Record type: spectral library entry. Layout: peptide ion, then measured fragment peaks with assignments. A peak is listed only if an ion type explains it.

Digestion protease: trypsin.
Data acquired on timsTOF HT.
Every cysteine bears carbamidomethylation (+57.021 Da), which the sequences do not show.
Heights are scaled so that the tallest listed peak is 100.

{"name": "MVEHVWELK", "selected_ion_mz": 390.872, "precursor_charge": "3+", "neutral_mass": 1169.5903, "mz": [260.20,366.18,406.23,461.74,575.32,674.39,811.45,940.50], "RelativeIntensity": [35.4,36.6,24.8,22.0,100.0,24.4,48.0,28.0], "assignment": ["y2+","internal VEH","y6++","y7-H2O++","y4+","y5+","y6+","y7+"]}
ID confidence: confident, 99%

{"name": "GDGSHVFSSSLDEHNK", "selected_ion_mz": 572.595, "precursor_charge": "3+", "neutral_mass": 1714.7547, "mz": [321.64,398.22,428.68,454.17,481.21,508.73,509.25,527.25,553.24,582.26,624.27,625.26,642.28,672.31,700.30,755.37,787.34,842.40,856.36,874.36,929.44,943.40,961.39,1399.66,1486.70,1526.70,1543.71], "RelativeIntensity": [10.7,16.7,7.6,13.4,7.1,13.9,20.9,18.7,32.4,12.6,8.6,16.5,100.0,8.5,23.4,49.9,13.3,30.6,26.8,12.4,20.5,21.7,7.8,22.7,9.2,7.0,56.3], "assignment": ["y5++","y3+","b9-H2O++","b5+","b10++","y9++","y4-H2O+","y4+","b6+","y10++","y5-H2O+","y5-NH3+","y5+","a7+","b7+","y6+","b8+","y7+","b9-H2O+","b9+","y8+","b10-H2O+","b10+","y12+","y13+","y14-NH3+","y14+"]}
ID confidence: confident, 99%

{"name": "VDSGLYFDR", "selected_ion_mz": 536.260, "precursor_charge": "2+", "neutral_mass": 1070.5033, "mz": [215.10,437.22,454.22,527.25,600.28,713.37,770.38,839.41,857.42,954.43,972.44], "RelativeIntensity": [3.6,10.1,3.8,4.5,98.6,17.3,41.9,7.5,100.0,5.9,69.5], "assignment": ["b2+","y3+","b5-H2O+","precursor-H2O++","y4+","y5+","y6+","y7-H2O+","y7+","y8-H2O+","y8+"]}
ID confidence: confident, 99%

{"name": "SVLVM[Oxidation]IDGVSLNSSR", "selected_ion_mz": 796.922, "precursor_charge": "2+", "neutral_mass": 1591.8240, "mz": [300.19,399.26,546.30,647.34,659.38,663.34,774.41,819.43,934.46,1047.54,1194.58,1406.73], "RelativeIntensity": [21.2,47.2,33.1,80.2,19.2,83.6,22.3,52.9,87.3,40.4,40.2,100.0], "assignment": ["b3+","b4+","b5+","y12++","b6+","y6+","b7+","y8+","y9+","y10+","y11+","y13+"]}
ID confidence: confident, 99%